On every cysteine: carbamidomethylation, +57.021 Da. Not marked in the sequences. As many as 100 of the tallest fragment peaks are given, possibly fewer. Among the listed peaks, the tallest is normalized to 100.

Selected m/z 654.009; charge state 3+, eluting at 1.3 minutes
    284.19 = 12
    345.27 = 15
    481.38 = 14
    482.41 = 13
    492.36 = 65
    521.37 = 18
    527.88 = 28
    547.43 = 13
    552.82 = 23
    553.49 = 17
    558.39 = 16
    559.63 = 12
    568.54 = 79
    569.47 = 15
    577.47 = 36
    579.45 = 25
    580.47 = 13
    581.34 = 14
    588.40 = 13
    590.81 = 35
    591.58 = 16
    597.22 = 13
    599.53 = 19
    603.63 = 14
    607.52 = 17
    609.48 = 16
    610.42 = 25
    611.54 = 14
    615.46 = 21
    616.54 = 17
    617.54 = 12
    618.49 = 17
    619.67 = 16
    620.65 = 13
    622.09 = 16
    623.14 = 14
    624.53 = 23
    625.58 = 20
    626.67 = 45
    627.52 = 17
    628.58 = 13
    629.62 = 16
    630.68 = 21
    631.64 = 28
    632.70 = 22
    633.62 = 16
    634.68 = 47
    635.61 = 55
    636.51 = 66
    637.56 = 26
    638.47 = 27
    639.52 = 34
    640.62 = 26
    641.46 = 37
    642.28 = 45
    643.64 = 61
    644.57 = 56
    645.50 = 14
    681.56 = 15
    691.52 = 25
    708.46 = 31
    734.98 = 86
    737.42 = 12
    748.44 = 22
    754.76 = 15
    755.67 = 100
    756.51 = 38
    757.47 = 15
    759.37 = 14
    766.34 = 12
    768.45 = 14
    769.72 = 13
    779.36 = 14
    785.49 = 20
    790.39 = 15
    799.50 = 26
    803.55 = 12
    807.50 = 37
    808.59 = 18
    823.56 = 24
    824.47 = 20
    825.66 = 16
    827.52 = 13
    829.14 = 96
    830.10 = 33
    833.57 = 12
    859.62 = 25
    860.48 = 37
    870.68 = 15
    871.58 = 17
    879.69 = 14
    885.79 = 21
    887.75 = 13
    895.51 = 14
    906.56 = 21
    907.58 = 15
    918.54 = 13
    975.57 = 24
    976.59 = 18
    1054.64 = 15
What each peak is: y3 +PTK at 345.27; y4 +F at 492.36; y5 +S at 579.45; y6 +E at 708.46; y7 +V at 807.50; y8 +V at 906.56; y11 2+ +ELA at 610.42; b9 at 1054.64; b9 2+ at 527.88; b10 2+ +V at 577.47; b11 2+ +V at 626.67; b13 2+ +ES at 734.98; y5 iso1 at 580.47
Sequences that fit: {"[Acetyl]-VKDDLQELAVVESFPTK": "75%"}
Measured neutral mass: 1959.005 Da

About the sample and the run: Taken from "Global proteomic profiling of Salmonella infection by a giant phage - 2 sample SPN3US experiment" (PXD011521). The study profiles the proteome of Salmonella enterica serovar Typhimurium cells infected with the giant phage SPN3US. It compares them with an uninfected culture at 20 minutes post infection. Each sample's gel lane was cut into six slices that were analysed separately. The enzyme used for digestion was trypsin. Spectrometer: LTQ Orbitrap Velos. Fragment m/z values are accurate only to about 0.5.